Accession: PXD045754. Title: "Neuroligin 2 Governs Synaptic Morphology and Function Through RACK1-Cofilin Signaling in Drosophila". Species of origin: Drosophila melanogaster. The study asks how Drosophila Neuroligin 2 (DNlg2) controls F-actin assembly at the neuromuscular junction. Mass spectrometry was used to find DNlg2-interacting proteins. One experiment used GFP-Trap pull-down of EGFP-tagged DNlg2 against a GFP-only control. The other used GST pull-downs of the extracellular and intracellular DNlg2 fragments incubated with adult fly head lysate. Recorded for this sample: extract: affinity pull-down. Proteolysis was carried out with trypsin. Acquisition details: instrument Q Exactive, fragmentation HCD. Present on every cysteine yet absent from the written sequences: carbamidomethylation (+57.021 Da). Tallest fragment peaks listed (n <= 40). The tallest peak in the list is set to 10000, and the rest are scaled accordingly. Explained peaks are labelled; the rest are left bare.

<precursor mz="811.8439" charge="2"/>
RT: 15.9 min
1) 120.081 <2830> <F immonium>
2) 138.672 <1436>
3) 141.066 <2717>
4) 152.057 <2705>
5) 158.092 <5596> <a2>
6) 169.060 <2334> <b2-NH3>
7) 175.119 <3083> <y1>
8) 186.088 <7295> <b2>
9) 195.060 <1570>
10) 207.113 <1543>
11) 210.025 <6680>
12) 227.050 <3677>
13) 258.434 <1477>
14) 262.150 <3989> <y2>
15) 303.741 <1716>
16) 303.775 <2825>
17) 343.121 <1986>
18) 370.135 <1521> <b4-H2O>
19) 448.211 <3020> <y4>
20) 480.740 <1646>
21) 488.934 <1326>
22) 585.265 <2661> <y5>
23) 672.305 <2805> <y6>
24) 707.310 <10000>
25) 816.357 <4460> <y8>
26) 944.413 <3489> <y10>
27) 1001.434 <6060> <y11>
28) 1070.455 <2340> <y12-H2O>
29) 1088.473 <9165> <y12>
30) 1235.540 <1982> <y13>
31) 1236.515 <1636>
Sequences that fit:
#1 NADSFSGGAGSSHGESR | almost certain, 99%
Modified residues: none
Formula: C63H95N23O28
Share of listed intensity explained: 59%
Bond coverage: 11 of 16
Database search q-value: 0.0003
Measured neutral mass: 1621.673 Da